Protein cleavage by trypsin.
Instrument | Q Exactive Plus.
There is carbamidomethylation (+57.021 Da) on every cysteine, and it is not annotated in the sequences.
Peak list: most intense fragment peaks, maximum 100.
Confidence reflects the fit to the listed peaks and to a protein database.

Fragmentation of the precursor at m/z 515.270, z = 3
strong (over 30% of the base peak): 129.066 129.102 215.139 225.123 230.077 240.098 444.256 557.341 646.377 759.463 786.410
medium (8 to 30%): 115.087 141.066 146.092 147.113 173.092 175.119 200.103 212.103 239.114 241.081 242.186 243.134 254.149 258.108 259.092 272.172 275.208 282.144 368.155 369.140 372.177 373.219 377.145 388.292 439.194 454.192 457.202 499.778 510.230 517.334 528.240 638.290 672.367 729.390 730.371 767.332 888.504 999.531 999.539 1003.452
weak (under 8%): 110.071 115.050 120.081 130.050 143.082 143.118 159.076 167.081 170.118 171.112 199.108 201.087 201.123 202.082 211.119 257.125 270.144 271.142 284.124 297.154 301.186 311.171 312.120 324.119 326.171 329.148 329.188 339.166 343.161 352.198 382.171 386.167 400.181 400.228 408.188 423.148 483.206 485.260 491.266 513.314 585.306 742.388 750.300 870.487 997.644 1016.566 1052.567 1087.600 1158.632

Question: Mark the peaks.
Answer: 147.113: y1 +K, 275.208: y2 +K, 388.292: y3 +L, 517.334: y4 +E, 646.377: y5 +E, 759.463: y6 +L, 888.504: y7 +E, 1016.566: y8 +Q, 1087.600: y9 +A, 1158.632: y10 +A, 257.125: b2 +QQ, 386.167: b3 +E, 457.202: b4 +A, 528.240: b5 +A, 129.102: y1-H2O, 870.487: y7-H2O, 999.539: y8-NH3, 499.778: y8-H2O++, 239.114: b2-H2O, 240.098: b2-NH3, 368.155: b3-H2O, 369.140: b3-NH3, 439.194: b4-H2O, 510.230: b5-H2O, 638.290: b6-H2O, 767.332: b7-H2O, 271.142: internal-AAQ, 329.148: internal-QEA, 372.177: internal-ELE, 400.181: internal-QEAA, 485.260: internal-LEEL

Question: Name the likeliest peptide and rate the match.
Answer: QQEAAQELEELKK
How sure: very strong, 99%
Lower-ranked matches: none

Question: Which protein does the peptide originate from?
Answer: Caldesmon 1 (CALD1, A0A8I3RXG5), residues 524 to 536; it is shared, with other genes numbering 4.

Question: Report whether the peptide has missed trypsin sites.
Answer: Yes, 1: after K12.